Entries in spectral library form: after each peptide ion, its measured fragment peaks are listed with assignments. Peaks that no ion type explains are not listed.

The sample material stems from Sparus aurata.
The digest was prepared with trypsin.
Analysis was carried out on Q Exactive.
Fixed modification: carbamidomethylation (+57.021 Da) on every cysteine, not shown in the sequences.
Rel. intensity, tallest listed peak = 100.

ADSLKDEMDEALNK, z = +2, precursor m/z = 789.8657
'129.102','100' (y_1-H2O)
'130.086','16' (y_1-NH3)
'147.112','33' (y_1)
'187.070','13' (b_2)
'244.128','17' (y_2-NH3)
'256.092','14' (b_3-H2O)
'261.154','39' (y_2)
'274.102','32' (b_3)
'374.238','13' (y_3)
'445.276','9' (y_4)
'596.776','15' (y_10++)
'696.835','11' (y_12++)
'820.383','8' (y_7)
'949.422','9' (y_8)
'1005.410','12' (b_9)
'1064.453','30' (y_9)
'1192.547','13' (y_10)
'1205.492','11' (b_11)
Est. probability: 0.99

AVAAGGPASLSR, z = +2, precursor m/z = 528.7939
'86.097','93' (imm. L/I)
'143.117','100' (a_2)
'171.112','96' (b_2)
'175.118','34' (y_1)
'200.102','11' (int AAG)
'242.149','56' (b_3)
'262.150','16' (y_2)
'315.681','25' (y_6++)
'344.191','9' (y_7++)
'462.265','9' (y_4)
'630.355','28' (y_6)
'687.375','21' (y_7)
'744.395','70' (y_8)
'815.433','40' (y_9)
'886.470','48' (y_10)
Est. probability: 0.99